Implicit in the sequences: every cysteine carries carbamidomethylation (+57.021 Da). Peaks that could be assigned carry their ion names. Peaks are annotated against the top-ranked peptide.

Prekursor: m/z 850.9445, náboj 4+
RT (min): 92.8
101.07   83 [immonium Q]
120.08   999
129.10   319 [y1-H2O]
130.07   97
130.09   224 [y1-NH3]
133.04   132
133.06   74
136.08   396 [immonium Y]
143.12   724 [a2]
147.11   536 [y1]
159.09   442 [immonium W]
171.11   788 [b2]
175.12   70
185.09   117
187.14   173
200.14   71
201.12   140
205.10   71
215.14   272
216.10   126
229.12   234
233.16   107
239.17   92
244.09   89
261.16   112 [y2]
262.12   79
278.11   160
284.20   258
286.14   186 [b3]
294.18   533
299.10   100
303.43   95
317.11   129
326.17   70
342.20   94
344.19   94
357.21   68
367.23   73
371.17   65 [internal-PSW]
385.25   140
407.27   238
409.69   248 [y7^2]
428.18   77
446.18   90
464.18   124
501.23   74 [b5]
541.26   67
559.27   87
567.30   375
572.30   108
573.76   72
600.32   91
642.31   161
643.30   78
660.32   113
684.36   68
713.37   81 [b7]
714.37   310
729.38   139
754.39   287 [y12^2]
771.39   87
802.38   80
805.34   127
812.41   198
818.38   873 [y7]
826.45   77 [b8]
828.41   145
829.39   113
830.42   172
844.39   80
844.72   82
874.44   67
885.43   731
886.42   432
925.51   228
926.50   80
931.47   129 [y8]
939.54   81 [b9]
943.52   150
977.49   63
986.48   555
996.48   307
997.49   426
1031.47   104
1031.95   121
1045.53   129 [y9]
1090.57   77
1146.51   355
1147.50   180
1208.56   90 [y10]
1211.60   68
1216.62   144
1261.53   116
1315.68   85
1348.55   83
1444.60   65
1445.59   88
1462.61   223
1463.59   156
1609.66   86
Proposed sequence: AVDQSVLLLKPESELSPSWIYNLPGM(ox)QQNK (0.90)
Modified residues: oxidation on M26 | Theoretical neutral mass: 3399.7384 Da | Bond coverage: 13 of 29 | Protein: Murinoglobulin-1 (Mug1, P28665) | Protein positions: 591-620 | Taxon: Mus musculus | Neutral mass: 3399.749 Da | Order not shown by the fragments: A1-V2, Q4-S5, V6-L7, K10-S18, W19-I20, P24-Q28
Likely interfering peptide: AVLTSQETLFGGSDCTGNFCLFK (3+), giving 284.20 [b3], 294.18 [y2], 407.27 [y3], 567.30 [y4], 714.37 [y5], 729.38 [b7], 828.41 [y6], 885.43 [y7], 986.48 [y8], 1090.57 [b10], 1146.51 [y9], 1261.53 [y10], 1462.61 [y13]

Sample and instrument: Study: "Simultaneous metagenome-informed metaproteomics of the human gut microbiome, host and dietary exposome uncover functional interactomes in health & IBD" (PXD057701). Organisms in this study: Homo sapiens and Mus musculus. Proteolysis was carried out with trypsin. The fragmentation method was HCD.